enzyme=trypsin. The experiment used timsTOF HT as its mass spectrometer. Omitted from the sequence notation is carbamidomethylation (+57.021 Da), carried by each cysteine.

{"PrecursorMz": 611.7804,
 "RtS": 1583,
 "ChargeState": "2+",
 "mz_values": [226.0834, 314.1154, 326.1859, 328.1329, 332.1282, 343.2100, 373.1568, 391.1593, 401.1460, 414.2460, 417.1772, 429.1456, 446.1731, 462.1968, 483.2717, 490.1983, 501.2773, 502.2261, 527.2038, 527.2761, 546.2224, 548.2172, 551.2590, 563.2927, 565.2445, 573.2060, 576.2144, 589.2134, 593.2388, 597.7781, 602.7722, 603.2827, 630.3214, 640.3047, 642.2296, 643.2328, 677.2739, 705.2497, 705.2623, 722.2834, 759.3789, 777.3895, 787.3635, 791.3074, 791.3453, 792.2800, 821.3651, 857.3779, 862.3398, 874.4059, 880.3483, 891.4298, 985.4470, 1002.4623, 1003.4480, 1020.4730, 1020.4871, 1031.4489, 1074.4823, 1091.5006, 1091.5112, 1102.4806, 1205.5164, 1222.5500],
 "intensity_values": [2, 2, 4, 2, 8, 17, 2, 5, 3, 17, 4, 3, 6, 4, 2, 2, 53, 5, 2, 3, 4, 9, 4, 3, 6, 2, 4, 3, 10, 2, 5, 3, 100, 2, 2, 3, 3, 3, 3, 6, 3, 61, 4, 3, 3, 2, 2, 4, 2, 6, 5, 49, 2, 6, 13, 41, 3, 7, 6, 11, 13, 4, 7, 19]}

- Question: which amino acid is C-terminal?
  R = arginine.

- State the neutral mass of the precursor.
  It comes to 1221.546 Da, via (m/z − 1.00728) × 2.

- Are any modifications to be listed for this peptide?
  No.

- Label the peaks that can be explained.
  343.21 y3 +PAR
414.25 y4 +A
501.28 y5 +S
630.32 y6 +E
777.39 y7 +F
891.43 y8 +N
1020.47 y9 +E
1091.51 y10 +A
332.13 b3 +MAE
446.17 b4 +N
593.24 b5 +F
722.28 b6 +E
880.35 b8 +SA
326.19 y3-NH3
483.27 y5-H2O
759.38 y7-H2O
874.41 y8-NH3
1002.46 y9-H2O
1003.45 y9-NH3
502.23 y9-NH3++
1074.48 y10-NH3
314.12 b3-H2O
429.15 b4-NH3
576.21 b5-NH3
705.25 b6-NH3
791.31 b7-H2O
792.28 b7-NH3
862.34 b8-H2O
565.24 a5
602.77 p-H2O++
1222.55 p
391.16 int. ENF
462.20 int. AENF

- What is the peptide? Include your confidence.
  MAENFESAPAR (99%)

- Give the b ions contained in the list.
  b3, b4, b5, b6 and b8.

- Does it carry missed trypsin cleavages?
  No site was missed.

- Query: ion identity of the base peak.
  Assignment for m/z 630.3214: y6, i.e. the last 6 residues (ESAPAR), charge 1+.